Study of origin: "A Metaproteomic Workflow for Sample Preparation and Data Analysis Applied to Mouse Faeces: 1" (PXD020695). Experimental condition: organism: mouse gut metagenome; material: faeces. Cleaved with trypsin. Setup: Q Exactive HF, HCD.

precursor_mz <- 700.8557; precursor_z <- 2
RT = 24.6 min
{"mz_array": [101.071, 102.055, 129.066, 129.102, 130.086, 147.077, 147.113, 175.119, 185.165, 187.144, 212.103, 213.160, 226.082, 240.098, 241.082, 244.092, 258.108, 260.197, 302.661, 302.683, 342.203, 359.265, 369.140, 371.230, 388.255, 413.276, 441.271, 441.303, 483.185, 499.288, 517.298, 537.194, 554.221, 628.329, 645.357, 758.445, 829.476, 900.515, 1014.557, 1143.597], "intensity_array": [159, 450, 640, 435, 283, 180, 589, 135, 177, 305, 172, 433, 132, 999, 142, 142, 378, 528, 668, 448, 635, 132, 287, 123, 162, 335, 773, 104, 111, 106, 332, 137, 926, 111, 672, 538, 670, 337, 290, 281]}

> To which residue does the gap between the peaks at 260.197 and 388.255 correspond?
The observed gap, 128.058, agrees with the residue mass of glutamine (Q), 128.059.

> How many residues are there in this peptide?
12 residues in total.

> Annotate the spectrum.
147.113 [y1], 260.197 [y2], 388.255 [y3], 517.298 [y4], 645.357 [y5], 758.445 [y6], 829.476 [y7], 900.515 [y8], 1014.557 [y9], 1143.597 [y10], 258.108 [b2], 129.102 [y1-H2O], 130.086 [y1-NH3], 371.230 [y3-NH3], 499.288 [y4-H2O], 628.329 [y5-NH3], 240.098 [b2-H2O], 241.082 [b2-NH3], 369.140 [b3-H2O], 483.185 [b4-H2O], 554.221 [b5-H2O], 102.055 [a1], 226.082 [EN-H2O internal], 244.092 [EN internal], 101.071 [imm Q]

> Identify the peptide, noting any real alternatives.
  EQENAAIQEQLK 0.99